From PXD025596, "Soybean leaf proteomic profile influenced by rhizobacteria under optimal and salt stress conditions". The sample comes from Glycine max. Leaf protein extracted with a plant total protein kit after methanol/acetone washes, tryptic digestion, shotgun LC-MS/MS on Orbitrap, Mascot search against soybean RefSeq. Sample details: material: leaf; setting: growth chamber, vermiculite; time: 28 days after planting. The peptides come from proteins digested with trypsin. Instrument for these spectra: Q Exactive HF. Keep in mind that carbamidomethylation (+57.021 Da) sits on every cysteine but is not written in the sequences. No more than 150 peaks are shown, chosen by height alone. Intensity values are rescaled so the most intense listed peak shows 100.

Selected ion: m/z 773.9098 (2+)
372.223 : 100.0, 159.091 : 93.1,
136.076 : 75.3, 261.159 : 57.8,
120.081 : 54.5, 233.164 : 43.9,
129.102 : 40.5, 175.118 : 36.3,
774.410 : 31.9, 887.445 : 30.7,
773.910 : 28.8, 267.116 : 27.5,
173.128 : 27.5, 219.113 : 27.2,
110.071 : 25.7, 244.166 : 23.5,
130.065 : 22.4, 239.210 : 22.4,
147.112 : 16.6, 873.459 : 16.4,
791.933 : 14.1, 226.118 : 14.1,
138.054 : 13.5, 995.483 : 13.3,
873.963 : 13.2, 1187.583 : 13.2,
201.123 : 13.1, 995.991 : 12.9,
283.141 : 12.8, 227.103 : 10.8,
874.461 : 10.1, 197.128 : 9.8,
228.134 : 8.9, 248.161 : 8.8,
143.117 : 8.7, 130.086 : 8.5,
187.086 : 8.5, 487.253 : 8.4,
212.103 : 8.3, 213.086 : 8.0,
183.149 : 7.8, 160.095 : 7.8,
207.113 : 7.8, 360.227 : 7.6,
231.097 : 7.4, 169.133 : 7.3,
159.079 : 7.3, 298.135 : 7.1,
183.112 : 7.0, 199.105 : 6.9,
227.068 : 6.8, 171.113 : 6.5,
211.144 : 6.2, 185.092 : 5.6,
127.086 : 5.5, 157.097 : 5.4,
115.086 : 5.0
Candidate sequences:
#1 IFVSNVSAEIDPQK - probable
PTMs: none
Matched intensity: 39%
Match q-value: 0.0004
Protein match: RRM domain-containing protein (LOC100792637, I1JIR8)
Protein positions: 269-282
Organism: Glycine max
Precursor neutral mass: 1545.805 Da
Order not fixed by the main ion series: I1-F2, S4-V6, S7-I10, P12-Q13
Explained peaks: 120.081 is Imm-F; 129.102 is y1-18; 130.086 is y1-17; 147.112 is y1; 233.164 is a2; 261.159 is b2; 360.227 is b3; 372.223 is y3; 487.253 is y4; 773.910 is prec^2+; 774.410 is prec^2+ 13C; 887.445 is y8; 1187.583 is y11